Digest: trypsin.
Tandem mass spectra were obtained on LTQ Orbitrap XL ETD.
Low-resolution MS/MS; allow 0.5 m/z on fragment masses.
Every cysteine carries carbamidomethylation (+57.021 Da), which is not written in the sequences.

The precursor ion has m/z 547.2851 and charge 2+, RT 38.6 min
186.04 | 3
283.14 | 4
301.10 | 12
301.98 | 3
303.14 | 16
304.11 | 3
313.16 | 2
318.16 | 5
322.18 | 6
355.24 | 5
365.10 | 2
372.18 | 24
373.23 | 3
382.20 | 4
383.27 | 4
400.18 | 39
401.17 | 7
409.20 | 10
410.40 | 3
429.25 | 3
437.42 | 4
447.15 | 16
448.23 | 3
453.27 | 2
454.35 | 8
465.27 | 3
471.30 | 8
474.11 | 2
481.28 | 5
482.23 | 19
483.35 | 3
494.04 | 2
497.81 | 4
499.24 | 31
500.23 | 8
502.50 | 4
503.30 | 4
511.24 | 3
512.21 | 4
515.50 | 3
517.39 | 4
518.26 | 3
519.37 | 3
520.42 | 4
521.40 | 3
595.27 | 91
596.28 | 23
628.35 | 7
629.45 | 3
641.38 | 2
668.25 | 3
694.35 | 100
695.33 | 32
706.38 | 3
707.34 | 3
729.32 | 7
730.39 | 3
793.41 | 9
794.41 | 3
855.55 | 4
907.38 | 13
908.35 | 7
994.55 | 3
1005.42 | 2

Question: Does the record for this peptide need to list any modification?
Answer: None.

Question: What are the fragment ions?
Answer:
mz,ion
322.18,y(2)+ +FR
409.20,y(3)+ +S
595.27,y(5)+ +GE
694.35,y(6)+ +V
793.41,y(7)+ +V
907.38,y(8)+ +N
454.35,y(8)++
994.55,y(9)+ +S
301.10,b(3)+ +VSN
400.18,b(4)+ +V
499.24,b(5)+ +V
283.14,b(3)-H2O+
382.20,b(4)-H2O+
383.27,b(4)-NH3+
481.28,b(5)-H2O+
482.23,b(5)-NH3+
668.25,b(7)-NH3+
372.18,a(4)+
471.30,a(5)+
401.17,b(4)+ isotope
483.35,b(5)-NH3+ isotope
500.23,b(5)+ isotope
596.28,y(5)+ isotope
695.33,y(6)+ isotope
794.41,y(7)+ isotope
908.35,y(8)+ isotope

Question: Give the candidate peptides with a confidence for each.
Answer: VSNVVGESFR
Confidence in the match: almost certain
Not ruled out: none

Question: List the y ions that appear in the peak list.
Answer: y2, y3, y5, y6, y7, y8 and y9.

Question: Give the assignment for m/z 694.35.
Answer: What appears at m/z 694.35 is y(6)+, namely the last 6 residues (VGESFR), charge 1+.

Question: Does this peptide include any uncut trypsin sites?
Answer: No site was missed.

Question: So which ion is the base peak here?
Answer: mz=694.35; ion=y(6)+; description=the last 6 residues (VGESFR), charge 1+